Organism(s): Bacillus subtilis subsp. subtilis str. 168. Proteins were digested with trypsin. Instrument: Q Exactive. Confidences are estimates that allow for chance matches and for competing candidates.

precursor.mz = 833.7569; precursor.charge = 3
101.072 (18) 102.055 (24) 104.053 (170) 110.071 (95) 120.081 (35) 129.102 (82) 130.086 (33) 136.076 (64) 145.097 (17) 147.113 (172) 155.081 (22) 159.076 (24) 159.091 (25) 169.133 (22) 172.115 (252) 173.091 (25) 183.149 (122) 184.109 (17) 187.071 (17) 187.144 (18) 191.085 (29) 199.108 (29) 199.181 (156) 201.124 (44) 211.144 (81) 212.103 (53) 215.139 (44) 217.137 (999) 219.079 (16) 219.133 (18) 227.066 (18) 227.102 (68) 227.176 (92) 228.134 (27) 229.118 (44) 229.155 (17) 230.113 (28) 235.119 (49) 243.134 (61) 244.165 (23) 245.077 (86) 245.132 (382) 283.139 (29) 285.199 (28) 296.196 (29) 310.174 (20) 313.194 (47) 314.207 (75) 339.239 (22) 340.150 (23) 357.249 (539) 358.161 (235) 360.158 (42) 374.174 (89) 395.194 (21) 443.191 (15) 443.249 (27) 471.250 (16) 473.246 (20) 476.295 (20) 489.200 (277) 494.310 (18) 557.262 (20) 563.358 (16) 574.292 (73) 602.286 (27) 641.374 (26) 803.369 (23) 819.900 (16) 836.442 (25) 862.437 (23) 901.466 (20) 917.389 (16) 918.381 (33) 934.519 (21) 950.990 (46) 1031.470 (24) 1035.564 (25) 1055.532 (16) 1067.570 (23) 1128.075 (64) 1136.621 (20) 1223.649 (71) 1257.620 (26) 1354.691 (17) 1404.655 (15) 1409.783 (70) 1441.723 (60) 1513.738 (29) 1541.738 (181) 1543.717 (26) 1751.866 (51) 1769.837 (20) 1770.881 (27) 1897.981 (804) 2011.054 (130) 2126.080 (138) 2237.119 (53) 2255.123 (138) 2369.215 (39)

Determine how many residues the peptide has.
21 amino acid residues.

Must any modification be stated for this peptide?
No, none.

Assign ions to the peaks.
147.113 = y1 +K, 357.249 = y3 +PI, 494.310 = y4 +H, 641.374 = y5 +F, 1409.783 = y12, 836.442 = y14++ +FD, 1897.981 = y16 +PE, 2011.054 = y17 +L, 2126.080 = y18 +D, 2255.123 = y19 +E, 1128.075 = y19++, 245.132 = b2 +ML, 374.174 = b3 +E, 489.200 = b4 +D, 602.286 = b5 +L, 129.102 = y1-H2O, 130.086 = y1-NH3, 339.239 = y3-H2O, 476.295 = y4-H2O, 2237.119 = y19-H2O, 217.137 = a2, 574.292 = a5, 159.076 = int. DA-CO, 183.149 = int. LP-CO, 187.071 = int. DA, 199.108 = int. PE-CO, 199.181 = int. LL-CO, 201.124 = int. DL-CO, 211.144 = int. LP, 215.139 = int. LE-CO, 227.066 = int. ED-H2O, 227.102 = int. PE, 227.176 = int. LL, 229.118 = int. DL, 235.119 = int. HP, 243.134 = int. LE, 245.077 = int. ED, 340.150 = int. LED-H2O, 358.161 = int. LED, 102.055 = imm E, 104.053 = imm M, 110.071 = imm H, 120.081 = imm F

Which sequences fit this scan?
MLEDLPEFDALLERGEFHPIK
Confidence: 99%